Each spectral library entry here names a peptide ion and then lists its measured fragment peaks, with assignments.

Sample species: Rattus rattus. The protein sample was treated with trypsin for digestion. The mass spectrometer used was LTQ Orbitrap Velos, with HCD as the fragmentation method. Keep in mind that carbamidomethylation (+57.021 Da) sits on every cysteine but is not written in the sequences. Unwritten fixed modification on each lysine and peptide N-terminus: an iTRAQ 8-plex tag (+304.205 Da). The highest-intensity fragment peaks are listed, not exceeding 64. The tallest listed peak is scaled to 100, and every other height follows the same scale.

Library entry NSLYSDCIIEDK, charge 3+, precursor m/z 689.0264
(129.103 7.9),
(130.087 4.6),
(133.043 33.3) immonium C(cam),
(133.061 8.9),
(136.076 79.2) immonium Y,
(139.087 6.9),
(141.094 11.5),
(143.101 12.5),
(145.109 13.2),
(147.110 14.9),
(149.117 5.9),
(175.071 4.7) int(SD-28),
(185.056 5.2) int(SD-18),
(187.127 5.5),
(188.111 9.7),
(199.181 7.9),
(201.185 54.3),
(203.067 10.8) int(SD),
(203.184 35.5),
(205.191 15.4),
(215.139 13.0) int(IE-28),
(219.195 32.9),
(220.094 8.3),
(221.195 20.8),
(223.201 8.6),
(233.133 4.5),
(243.135 7.0) int(IE),
(244.641 6.5),
(246.128 17.4),
(251.103 9.2) int(YS),
(253.646 5.6),
(272.089 18.1),
(276.066 7.4) int(DC),
(305.210 15.1) tag ion,
(310.188 5.5),
(348.121 8.6) int(YSD-18),
(348.157 6.5),
(363.098 10.1) int(SDC),
(366.132 4.7) int(YSD),
(419.254 57.6) b1,
(435.151 4.7),
(451.316 62.5) y1,
(459.191 4.9),
(478.291 15.2) a2,
(488.275 39.7) b2-18,
(506.286 79.1) b2,
(566.344 40.1) y2,
(573.363 6.4),
(574.351 5.1),
(591.375 28.7) a3,
(601.359 41.9) b3-18,
(619.370 100.0) b3,
(677.374 16.1) y3-18,
(695.386 39.8) y3,
(754.439 17.6) a4,
(782.433 53.1) b4,
(808.470 20.6) y4,
(851.453 8.7) b5-18,
(869.467 10.9) b5,
(967.473 5.3) b6-17,
(984.493 45.3) b6,
(1053.515 34.5),
(1116.531 11.5) a7,
(1144.521 14.4) b7
Confidence: 99%

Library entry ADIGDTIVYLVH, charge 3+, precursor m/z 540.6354
(103.039 4.0),
(110.071 26.5) immonium H,
(133.086 3.7),
(136.076 21.3) immonium Y,
(141.094 2.8),
(143.101 2.3),
(145.107 2.7),
(147.110 2.9),
(153.109 6.4),
(156.077 90.5) y1,
(169.134 2.8),
(171.076 2.4),
(185.165 7.0) int(IV-28),
(187.144 9.0) int(TI-28),
(199.072 3.5) int(DT-18),
(201.123 5.0),
(201.184 5.4),
(203.184 3.0),
(205.190 1.9),
(213.160 5.2) int(IV),
(215.139 3.5) int(TI),
(217.082 3.8) int(DT),
(219.194 2.5),
(235.144 18.5) int(VY-28),
(237.135 6.2) y2-18,
(249.160 10.0) int(YL-28),
(255.145 26.1) y2,
(256.093 4.7) int(GDT-18),
(263.139 33.9) int(VY),
(274.103 3.3) int(GDT),
(277.155 8.7) int(YL),
(284.160 3.8),
(286.139 1.8) int(DIG),
(304.225 2.2),
(305.210 3.8) tag ion,
(312.156 2.3),
(314.208 1.7) int(TIV),
(331.203 3.0),
(341.181 3.5),
(348.252 2.5) a1,
(368.229 6.7) y3,
(376.214 13.2),
(376.252 24.0) b1,
(377.260 2.2) b1 isotope,
(418.290 2.0),
(419.291 2.1),
(429.089 5.7),
(439.232 2.0),
(445.120 38.0),
(472.770 2.7),
(490.272 2.0),
(491.273 100.0) b2,
(531.292 5.8) y4,
(576.362 2.4) a3,
(604.357 9.5) b3,
(630.358 3.7) y5,
(661.377 8.1) b4,
(776.407 20.0) b5,
(833.428 2.4),
(859.441 7.9) b6-18,
(877.455 6.3) b6,
(972.527 2.2) b7-18,
(990.538 4.1) b7,
(1089.604 4.1) b8
Confidence: 99%